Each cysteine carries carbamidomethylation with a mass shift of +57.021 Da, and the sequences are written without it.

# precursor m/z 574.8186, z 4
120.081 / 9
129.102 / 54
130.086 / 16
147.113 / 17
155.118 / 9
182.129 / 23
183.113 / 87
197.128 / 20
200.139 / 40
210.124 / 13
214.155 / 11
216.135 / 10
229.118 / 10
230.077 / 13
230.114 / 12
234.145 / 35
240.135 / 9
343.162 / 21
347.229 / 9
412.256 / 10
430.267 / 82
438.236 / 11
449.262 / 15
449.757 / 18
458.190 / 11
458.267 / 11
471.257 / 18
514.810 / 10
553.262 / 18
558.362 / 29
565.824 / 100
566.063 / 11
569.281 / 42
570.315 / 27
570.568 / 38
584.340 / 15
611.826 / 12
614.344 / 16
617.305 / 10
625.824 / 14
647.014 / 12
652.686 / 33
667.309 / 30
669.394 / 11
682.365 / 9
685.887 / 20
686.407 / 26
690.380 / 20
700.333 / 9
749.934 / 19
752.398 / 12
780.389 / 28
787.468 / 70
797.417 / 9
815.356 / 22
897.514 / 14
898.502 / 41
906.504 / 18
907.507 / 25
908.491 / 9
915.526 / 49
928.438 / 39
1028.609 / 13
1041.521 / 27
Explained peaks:
147.113 → y1
234.145 → y2
430.267 → y4
558.362 → y5
787.468 → y7
915.526 → y8
458.267 → y8^2+
1028.609 → y9
514.810 → y9^2+
685.887 → y12^2+
749.934 → y13^2+
614.344 → y16^3+
652.686 → y17^3+
690.380 → y18^3+
129.102 → y1-H2O
130.086 → y1-NH3
216.135 → y2-H2O
412.256 → y4-H2O
669.394 → y6-NH3
897.514 → y8-H2O
898.502 → y8-NH3
449.262 → y8-H2O^2+
449.757 → y8-NH3^2+
210.124 → b2-H2O
438.236 → b4-H2O
553.262 → b5-H2O
667.309 → b6-H2O
780.389 → b7-H2O
908.491 → b8-H2O
569.281 → b10-H2O^2+
625.824 → b11-H2O^2+
682.365 → b12-H2O^2+
797.417 → b14-NH3^2+
200.139 → a2
570.315 → precursor-H2O^4+
570.568 → precursor-NH3^4+
197.128 → internal PV
229.118 → internal LD
230.077 → internal DN
230.114 → internal QT
343.162 → internal DNL
458.190 → internal LDDN
471.257 → internal DNLK
Ranking:
  QVLDDNLKNDLIQTQKPVSK (very high)
PTMs: none | Calculated monoisotopic mass: 2295.2434 Da | Error: +0.8 ppm | Matched intensity: 67% | Backbone bonds with an ion: 12 of 19 | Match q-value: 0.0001 | Precursor neutral mass: 2295.245 Da | Residues whose order the peaks leave open: Q1-V2, D5-L7, N9-L11, T14-Q15, P17-V18

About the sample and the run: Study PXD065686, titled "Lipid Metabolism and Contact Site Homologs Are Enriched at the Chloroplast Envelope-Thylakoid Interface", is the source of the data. Sample source (organism): Lathyrus oleraceus. The sample: material: chloroplast membrane fraction; extract: sucrose gradient membrane fraction, in-gel tryptic digest. Enzymatic digestion was performed using trypsin. Data were collected on Orbitrap Eclipse.